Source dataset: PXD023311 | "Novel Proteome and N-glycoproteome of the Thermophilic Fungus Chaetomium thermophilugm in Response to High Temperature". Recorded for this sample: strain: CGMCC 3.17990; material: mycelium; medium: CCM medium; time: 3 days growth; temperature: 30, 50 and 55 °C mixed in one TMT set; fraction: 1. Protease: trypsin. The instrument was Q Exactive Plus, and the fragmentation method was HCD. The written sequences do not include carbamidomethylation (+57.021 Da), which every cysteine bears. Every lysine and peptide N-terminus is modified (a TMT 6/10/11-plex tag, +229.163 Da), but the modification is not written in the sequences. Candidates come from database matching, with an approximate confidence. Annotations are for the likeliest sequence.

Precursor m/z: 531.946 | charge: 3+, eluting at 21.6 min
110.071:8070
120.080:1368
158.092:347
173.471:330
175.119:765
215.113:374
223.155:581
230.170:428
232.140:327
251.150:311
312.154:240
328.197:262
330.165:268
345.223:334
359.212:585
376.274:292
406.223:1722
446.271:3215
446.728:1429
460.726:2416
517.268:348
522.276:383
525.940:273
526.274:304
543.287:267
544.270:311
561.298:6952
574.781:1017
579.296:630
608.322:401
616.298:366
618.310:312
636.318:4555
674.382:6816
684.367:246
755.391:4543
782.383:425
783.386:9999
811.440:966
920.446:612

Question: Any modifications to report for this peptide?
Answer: No, nothing to report.

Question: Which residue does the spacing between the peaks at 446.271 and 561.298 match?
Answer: Gap 115.027: aspartate (D), residue mass 115.027.

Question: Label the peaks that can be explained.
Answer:
y1 +R: 175.119
y2 +G: 232.140
y3 +L: 345.223
y4 +T: 446.271
y5 +D: 561.298
y6 +I: 674.382
y7 +H: 811.440
y7(2+): 406.223
y11(2+): 618.310
b1 +E: 359.212
b2 +Y: 522.276
b3 +G: 579.296
b4 +G: 636.318
b5 +F: 783.386
b6 +H: 920.446
b6(2+): 460.726
b7(2+) +I: 517.268
b8(2+) +D: 574.781
y1-NH3: 158.092
y2-NH3: 215.113
y3-NH3: 328.197
y5-H2O: 543.287
y5-NH3: 544.270
b9-H2O(2+): 616.298
a4: 608.322
a5: 755.391
parent-H2O(3+): 525.940
parent-NH3(3+): 526.274
int. HI-CO: 223.155
int. HI: 251.150
int. IDT-H2O: 312.154
int. IDT: 330.165
imm. H: 110.071
imm. F: 120.080
whole tag: 230.170

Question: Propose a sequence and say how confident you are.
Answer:
#1 EYGGFHIDTLGR (confidence 99%)

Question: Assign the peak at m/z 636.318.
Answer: For m/z 636.318, the assignment is b4: the first 4 residues (EYGG), charge 1+.

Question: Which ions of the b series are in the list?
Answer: b1, b2, b3, b4, b5, b6, b7 and b8.

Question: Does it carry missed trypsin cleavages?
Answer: No missed sites.

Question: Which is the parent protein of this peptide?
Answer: Uncharacterized protein (CTHT_0018580, G0S2V1, Chaetomium thermophilum), residues 6 to 17.